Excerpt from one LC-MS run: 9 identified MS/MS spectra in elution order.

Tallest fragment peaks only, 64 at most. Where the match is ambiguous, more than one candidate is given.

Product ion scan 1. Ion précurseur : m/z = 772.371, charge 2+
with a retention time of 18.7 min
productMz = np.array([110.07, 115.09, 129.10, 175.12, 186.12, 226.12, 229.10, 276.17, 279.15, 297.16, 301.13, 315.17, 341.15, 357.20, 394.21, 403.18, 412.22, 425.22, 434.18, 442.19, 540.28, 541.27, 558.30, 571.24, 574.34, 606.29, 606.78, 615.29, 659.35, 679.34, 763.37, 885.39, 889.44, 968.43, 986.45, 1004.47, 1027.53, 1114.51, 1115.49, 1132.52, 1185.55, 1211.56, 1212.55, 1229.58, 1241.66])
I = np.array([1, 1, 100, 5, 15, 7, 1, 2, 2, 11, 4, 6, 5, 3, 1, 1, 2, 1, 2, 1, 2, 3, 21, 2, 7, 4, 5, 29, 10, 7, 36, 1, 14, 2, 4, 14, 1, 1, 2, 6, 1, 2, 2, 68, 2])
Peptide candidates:
1. EGKPQDTETPGQTR | high
Bonds covered: 9 of 13; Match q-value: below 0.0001; Protein's organism: Mus musculus
Fragment annotation: [(175.12, "y1"), (186.12, "internal-GK"), (226.12, "internal-PQ"), (276.17, "y2"), (297.16, "b3-H2O"), (315.17, "b3"), (341.15, "internal-PQD"), (394.21, "b4-H2O"), (412.22, "b4"), (442.19, "internal-PQDT"), (540.28, "b5"), (541.27, "y5-NH3"), (558.30, "y5"), (571.24, "internal-PQDTE"), (606.29, "y11-H2O++"), (606.78, "y11-NH3++"), (615.29, "y11++"), (659.35, "y6"), (679.34, "y12++"), (763.37, "precursor-H2O++"), (885.39, "b8"), (889.44, "y8"), (968.43, "b9-H2O"), (986.45, "b9"), (1004.47, "y9"), (1114.51, "y10-H2O"), (1115.49, "y10-NH3"), (1132.52, "y10"), (1211.56, "y11-H2O"), (1212.55, "y11-NH3"), (1229.58, "y11")]

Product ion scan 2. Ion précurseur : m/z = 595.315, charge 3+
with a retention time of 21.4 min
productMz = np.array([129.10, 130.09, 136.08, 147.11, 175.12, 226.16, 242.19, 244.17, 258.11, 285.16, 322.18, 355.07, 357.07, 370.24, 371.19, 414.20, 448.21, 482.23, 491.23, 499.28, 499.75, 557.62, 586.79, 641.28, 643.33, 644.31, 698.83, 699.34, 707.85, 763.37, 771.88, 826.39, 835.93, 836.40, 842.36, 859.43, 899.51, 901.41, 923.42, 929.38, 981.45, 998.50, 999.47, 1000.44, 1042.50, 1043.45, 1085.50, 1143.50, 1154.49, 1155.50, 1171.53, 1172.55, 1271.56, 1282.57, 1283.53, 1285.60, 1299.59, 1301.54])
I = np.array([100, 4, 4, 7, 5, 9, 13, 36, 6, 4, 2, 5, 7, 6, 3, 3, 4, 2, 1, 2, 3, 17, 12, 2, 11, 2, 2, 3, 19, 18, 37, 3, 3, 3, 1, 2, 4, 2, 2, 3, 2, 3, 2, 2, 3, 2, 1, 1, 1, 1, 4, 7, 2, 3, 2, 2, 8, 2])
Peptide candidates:
1. IKQEISSPSRDNGQPK | high
Bonds covered: 8 of 15; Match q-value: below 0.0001; Protein's organism: Mus musculus
Fragment annotation: [(129.10, "y1-H2O"), (130.09, "y1-NH3"), (147.11, "y1"), (226.16, "y2-H2O"), (242.19, "b2"), (244.17, "y2"), (258.11, "internal-QE"), (370.24, "b3"), (557.62, "y15+++"), (586.79, "y11++"), (641.28, "y6-NH3"), (643.33, "y12++"), (699.34, "y13-NH3++"), (707.85, "y13++"), (763.37, "y14-NH3++"), (771.88, "y14++"), (835.93, "y15++"), (998.50, "y9")]

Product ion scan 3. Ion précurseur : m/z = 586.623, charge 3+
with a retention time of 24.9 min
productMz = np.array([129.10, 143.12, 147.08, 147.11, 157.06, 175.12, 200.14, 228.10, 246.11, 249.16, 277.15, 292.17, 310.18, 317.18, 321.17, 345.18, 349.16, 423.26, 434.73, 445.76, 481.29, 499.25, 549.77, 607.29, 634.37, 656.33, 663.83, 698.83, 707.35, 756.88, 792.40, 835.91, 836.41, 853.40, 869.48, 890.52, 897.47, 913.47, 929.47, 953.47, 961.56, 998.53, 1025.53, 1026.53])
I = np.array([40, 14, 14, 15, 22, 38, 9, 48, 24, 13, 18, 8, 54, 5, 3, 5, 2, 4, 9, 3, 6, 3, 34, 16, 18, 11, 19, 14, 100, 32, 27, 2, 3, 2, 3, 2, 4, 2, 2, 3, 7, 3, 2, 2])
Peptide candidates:
1. SSAVSLDTEHAGTNGRR | high
Bonds covered: 10 of 16; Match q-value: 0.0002; Protein's organism: Mus musculus
Fragment annotation: [(147.08, "a2"), (157.06, "b2-H2O"), (175.12, "y1"), (228.10, "b3-H2O"), (246.11, "b3"), (317.18, "a4"), (345.18, "b4"), (434.73, "y8++"), (499.25, "y9++"), (549.77, "y10++"), (607.29, "y11++"), (663.83, "y12++"), (698.83, "y13-NH3++"), (707.35, "y13++"), (756.88, "y14++"), (792.40, "y15++"), (835.91, "y16++"), (836.41, "y16++ iso1")]

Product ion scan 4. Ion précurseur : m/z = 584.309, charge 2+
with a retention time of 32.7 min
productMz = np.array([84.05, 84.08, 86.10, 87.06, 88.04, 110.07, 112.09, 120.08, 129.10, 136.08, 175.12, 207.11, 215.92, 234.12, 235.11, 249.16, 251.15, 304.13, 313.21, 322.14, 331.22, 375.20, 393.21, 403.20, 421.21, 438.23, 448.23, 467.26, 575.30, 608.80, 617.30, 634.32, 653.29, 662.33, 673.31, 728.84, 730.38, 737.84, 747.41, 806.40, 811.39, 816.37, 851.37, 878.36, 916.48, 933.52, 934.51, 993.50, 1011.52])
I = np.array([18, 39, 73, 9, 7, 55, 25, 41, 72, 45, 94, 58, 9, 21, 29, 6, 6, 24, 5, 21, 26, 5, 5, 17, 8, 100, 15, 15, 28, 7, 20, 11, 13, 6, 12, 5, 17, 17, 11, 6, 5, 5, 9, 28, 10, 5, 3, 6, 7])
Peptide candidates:
1. SFSVLSSERR | high
Bonds covered: 6 of 9; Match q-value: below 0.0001; Protein's organism: Mus musculus
Fragment annotation: [(84.05, "imm E-H2O"), (86.10, "imm L/I"), (112.09, "imm R-NH3"), (120.08, "imm F"), (175.12, "y1"), (207.11, "a2"), (235.11, "b2"), (304.13, "b3-H2O"), (313.21, "y2-H2O"), (322.14, "b3"), (331.22, "y2"), (393.21, "a4"), (403.20, "b4-H2O"), (421.21, "b4"), (467.26, "y8++"), (575.30, "precursor-H2O++"), (617.30, "y5-NH3"), (634.32, "y5"), (730.38, "y6-NH3"), (747.41, "y6"), (916.48, "y8-NH3"), (933.52, "y8"), (993.50, "b9")]

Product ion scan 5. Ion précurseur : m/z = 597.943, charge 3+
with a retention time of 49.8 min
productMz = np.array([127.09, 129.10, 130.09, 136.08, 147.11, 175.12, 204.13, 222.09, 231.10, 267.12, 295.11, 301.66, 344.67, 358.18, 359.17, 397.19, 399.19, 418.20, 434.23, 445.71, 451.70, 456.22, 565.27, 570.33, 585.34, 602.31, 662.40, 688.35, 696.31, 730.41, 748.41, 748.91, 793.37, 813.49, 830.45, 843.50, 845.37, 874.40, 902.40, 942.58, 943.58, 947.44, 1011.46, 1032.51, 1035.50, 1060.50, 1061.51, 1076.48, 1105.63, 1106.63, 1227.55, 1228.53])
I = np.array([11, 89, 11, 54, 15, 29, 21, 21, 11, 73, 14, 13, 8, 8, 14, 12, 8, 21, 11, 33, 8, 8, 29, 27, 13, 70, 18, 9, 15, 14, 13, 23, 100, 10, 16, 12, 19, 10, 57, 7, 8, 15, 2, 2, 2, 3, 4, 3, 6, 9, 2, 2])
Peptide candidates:
1. SDRPPYEGPPMFGGER | high
Bonds covered: 10 of 15; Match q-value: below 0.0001; Protein's organism: Mus musculus
Fragment annotation: [(136.08, "imm Y"), (175.12, "y1"), (358.18, "internal-PPY"), (359.17, "b3"), (397.19, "y7++"), (418.20, "y4"), (445.71, "y8++"), (451.70, "b8++"), (456.22, "b4"), (565.27, "y5"), (696.31, "y6"), (793.37, "y7"), (845.37, "b7"), (874.40, "a8"), (902.40, "b8"), (947.44, "y9"), (1076.48, "y10"), (1227.55, "b11")]

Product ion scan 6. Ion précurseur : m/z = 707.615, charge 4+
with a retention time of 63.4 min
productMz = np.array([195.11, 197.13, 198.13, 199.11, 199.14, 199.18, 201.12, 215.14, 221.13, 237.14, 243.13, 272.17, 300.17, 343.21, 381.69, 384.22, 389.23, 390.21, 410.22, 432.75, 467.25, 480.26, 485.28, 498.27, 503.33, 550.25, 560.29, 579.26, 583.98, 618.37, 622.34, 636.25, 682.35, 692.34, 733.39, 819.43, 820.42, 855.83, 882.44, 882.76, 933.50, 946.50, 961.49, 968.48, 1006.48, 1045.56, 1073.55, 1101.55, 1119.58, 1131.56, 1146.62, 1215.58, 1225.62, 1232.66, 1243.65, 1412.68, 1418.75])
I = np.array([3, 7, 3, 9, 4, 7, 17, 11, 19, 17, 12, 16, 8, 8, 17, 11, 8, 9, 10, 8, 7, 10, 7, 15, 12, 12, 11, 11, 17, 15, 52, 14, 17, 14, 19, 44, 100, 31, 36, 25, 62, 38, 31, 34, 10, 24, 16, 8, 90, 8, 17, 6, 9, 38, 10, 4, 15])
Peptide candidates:
1. SPPSAKNPLSTSNQWLWISDDTVRK | fairly high
Bonds covered: 10 of 24; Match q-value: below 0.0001; Protein's organism: Mus musculus
Fragment annotation: [(195.11, "internal-PP"), (201.12, "internal-LS"), (381.69, "b8-NH3++"), (384.22, "internal-PSAK"), (390.21, "b8++"), (467.25, "y8++"), (498.27, "internal-PSAKN"), (503.33, "y4"), (560.29, "y9++"), (682.35, "b7"), (733.39, "y6"), (820.42, "y7"), (933.50, "y8"), (968.48, "y16++"), (1073.55, "y18++"), (1119.58, "y9"), (1232.66, "y10"), (1418.75, "y11")]

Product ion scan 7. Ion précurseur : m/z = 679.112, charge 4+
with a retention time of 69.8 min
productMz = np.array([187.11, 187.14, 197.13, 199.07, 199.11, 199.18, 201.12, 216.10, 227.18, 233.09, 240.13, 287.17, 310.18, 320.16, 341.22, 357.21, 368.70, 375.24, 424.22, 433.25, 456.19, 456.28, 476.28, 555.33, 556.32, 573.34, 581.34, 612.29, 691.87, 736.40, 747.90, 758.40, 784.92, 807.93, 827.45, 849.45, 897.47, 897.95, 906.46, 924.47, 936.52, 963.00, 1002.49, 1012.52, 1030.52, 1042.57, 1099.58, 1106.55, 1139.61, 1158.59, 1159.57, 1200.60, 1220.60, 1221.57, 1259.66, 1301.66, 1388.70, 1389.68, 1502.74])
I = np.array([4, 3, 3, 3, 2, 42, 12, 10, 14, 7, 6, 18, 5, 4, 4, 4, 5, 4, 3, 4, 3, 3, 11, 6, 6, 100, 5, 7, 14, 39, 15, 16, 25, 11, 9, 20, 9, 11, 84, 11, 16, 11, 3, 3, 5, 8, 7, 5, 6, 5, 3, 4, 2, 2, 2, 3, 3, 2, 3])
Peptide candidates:
1. VKEVEELSKGSLESVYSLYPTLSR | fairly high
Bonds covered: 11 of 23; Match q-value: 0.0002; Protein's organism: Mus musculus
Fragment annotation: [(187.11, "internal-SV"), (199.11, "internal-PT"), (201.12, "internal-LS"), (287.17, "y5++"), (357.21, "b3"), (368.70, "y6++"), (375.24, "y3"), (456.28, "b4"), (476.28, "y4"), (555.33, "y5-H2O"), (573.34, "y5"), (736.40, "y6"), (758.40, "b14++"), (807.93, "b15++"), (827.45, "b7"), (924.47, "b17-NH3++"), (936.52, "y8"), (1042.57, "b9"), (1099.58, "y9")]

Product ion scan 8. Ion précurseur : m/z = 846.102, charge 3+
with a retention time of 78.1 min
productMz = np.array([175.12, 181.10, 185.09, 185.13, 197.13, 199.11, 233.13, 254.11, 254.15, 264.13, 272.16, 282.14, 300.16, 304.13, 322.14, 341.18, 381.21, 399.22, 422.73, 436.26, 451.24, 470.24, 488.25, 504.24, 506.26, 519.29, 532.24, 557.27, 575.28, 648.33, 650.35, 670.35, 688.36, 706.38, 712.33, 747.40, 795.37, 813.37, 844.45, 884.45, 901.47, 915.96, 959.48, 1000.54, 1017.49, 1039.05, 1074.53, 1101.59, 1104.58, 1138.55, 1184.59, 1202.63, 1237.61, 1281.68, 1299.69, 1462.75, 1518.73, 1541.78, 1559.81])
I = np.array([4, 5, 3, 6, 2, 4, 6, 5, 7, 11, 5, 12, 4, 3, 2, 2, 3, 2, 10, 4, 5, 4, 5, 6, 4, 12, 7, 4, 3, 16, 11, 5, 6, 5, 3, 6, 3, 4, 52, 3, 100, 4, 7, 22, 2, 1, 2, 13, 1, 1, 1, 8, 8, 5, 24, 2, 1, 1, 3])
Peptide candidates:
1. LASFSLSPSSPYPTTVGPVESSGLR | high
Bonds covered: 17 of 24; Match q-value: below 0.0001; Protein's organism: Mus musculus
Fragment annotation: [(175.12, "y1"), (181.10, "internal-PT-H2O"), (185.09, "internal-SP"), (185.13, "b2"), (197.13, "internal-PV"), (199.11, "internal-PT"), (254.15, "b3-H2O"), (272.16, "b3"), (282.14, "internal-PTT-H2O"), (300.16, "internal-PTT"), (304.13, "internal-SFS-H2O"), (322.14, "internal-SFS"), (422.73, "y8++"), (451.24, "y9++"), (488.25, "b5-H2O"), (506.26, "b5"), (519.29, "y5"), (532.24, "internal-PSSPY"), (648.33, "y6"), (650.35, "y13++"), (688.36, "b7-H2O"), (706.38, "b7"), (747.40, "y7"), (844.45, "y8"), (884.45, "y9-NH3"), (901.47, "y9"), (915.96, "y18++"), (959.48, "y19++"), (1000.54, "y10"), (1101.59, "y11"), (1202.63, "y12"), (1237.61, "b12"), (1281.68, "y13-H2O"), (1299.69, "y13"), (1462.75, "y14"), (1518.73, "b15-H2O"), (1541.78, "y15-H2O"), (1559.81, "y15")]

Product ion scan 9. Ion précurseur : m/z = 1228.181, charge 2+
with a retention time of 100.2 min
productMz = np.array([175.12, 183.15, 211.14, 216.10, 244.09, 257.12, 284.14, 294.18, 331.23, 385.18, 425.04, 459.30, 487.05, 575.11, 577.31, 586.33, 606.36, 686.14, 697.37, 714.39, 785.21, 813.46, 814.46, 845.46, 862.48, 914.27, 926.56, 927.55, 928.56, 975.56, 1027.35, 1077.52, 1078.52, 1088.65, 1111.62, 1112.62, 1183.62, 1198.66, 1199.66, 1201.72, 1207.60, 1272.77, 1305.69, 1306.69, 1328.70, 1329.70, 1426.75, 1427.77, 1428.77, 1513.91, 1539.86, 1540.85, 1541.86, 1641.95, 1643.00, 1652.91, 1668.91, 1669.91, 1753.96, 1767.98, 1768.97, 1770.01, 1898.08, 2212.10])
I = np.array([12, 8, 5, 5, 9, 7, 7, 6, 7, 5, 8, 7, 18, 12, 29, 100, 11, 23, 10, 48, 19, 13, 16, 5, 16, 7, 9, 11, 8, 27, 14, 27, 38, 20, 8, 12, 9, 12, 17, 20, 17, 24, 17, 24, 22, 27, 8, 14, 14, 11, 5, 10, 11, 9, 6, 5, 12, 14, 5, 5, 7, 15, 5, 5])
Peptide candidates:
1. AALSSQQQQQLALLLQQFQALK | high
Bonds covered: 12 of 21; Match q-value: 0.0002; Protein's organism: Mus musculus
Fragment annotation: [(331.23, "y3"), (459.30, "y4"), (606.36, "y5"), (845.46, "y7-NH3"), (862.48, "y7"), (975.56, "y8"), (1088.65, "y9"), (1183.62, "b11"), (1201.72, "y10"), (1272.77, "y11"), (1513.91, "y13"), (1641.95, "y14"), (1770.01, "y15"), (1898.08, "y16")]

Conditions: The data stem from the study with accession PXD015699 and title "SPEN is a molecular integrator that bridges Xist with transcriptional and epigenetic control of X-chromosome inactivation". In terms of species, the sample is from Mus musculus. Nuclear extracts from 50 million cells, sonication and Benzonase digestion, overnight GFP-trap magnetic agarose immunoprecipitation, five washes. The protease here was trypsin. The mass spectrometer used was Q Exactive HF-X, with HCD as the fragmentation method.